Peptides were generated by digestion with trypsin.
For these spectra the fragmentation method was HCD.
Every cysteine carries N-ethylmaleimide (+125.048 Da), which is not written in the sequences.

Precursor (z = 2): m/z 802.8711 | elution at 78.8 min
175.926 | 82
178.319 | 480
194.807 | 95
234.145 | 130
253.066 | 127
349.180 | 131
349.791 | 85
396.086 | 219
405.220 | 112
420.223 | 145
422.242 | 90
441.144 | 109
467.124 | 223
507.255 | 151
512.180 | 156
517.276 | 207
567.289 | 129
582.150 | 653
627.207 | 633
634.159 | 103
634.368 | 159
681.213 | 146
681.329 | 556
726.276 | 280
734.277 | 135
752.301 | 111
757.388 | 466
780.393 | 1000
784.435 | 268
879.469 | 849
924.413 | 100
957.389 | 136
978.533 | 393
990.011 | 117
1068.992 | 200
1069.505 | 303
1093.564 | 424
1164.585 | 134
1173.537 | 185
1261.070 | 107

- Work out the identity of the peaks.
    349.180 y3
  420.223 y4
  567.289 y5
  681.329 y6
  780.393 y7
  879.469 y8
  978.533 y9
  1093.564 y10
  1164.585 y11
  441.144 b3
  512.180 b4
  627.207 b5
  726.276 b6
  924.413 b8

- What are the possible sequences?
  CPDADVVVNFASSR
Match probability: 0.99

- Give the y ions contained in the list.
  y3, y4, y5, y6, y7, y8, y9, y10 and y11.

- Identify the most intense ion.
  m/z 780.393 is y7: the last 7 residues (VNFASSR), charge 1+.